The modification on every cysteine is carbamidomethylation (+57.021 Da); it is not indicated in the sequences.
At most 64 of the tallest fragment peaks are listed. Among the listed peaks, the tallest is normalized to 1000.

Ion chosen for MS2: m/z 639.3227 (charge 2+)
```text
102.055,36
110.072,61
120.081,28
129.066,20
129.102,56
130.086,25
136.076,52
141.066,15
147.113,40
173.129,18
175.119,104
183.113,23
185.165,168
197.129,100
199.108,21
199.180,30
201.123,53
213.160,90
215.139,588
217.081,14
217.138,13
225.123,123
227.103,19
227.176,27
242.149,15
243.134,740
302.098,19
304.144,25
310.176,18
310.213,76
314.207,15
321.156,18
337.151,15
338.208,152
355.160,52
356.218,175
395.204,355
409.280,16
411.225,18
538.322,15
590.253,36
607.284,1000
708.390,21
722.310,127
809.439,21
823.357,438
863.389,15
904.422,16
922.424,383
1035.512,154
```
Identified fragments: 607.284 (y5), 243.134 (b2), 215.139 (a2), 823.357 (y7), 922.424 (y8), 395.204 (y3), 356.218 (b3), 185.165 (int(IV-CO)), 1035.512 (y9), 338.208 (b3-H2O), 722.310 (y6), 225.123 (b2-H2O), 175.119 (y1), 213.160 (int(IV)), 201.123 (int(VT)), 136.076 (imm Y), 102.055 (a1), 590.253 (y5-NH3), 199.180 (int(LI-CO)), 227.176 (int(LI)), 304.144 (y5²⁺), 183.113 (int(VT-H2O)), 173.129 (int(VT-CO)), 321.156 (y2-NH3), 904.422 (y8-H2O), 314.207 (int(IVT)), 538.322 (b5-H2O), 217.081 (int(TD))
ID: ELIVTDPDGYR
Chance of being right: 99%
Modified residues: none; Molecular formula: C56H88N14O20; Precursor error: +0.7 ppm; Intensity explained: 88%; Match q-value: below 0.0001; Source protein: Glyoxalase family protein (MXAN_6123, Q1CZB5); Residues: 102-112; Observed mass: 1276.631 Da

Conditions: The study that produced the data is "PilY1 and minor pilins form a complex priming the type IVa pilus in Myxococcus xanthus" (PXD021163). organism=Myxococcus xanthus DK 1622. Conditions of this sample: strain: DK1622 derivative. Enzyme: trypsin. What were the spectra measured on? Q Exactive.